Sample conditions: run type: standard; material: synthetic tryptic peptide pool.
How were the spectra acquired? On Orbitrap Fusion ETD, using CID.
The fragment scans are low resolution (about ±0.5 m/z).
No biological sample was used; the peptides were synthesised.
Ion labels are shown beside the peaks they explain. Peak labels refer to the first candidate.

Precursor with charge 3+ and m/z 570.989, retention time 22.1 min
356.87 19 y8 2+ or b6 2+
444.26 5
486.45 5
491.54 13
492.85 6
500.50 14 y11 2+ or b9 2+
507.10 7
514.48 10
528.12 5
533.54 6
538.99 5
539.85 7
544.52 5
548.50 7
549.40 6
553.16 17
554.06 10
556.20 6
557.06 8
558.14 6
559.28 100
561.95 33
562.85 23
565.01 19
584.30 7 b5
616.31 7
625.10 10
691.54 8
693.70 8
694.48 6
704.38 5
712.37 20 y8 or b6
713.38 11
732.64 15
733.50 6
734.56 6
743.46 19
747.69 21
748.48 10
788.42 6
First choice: IQRVSQVSTPGAGVSPK
Probability: 65%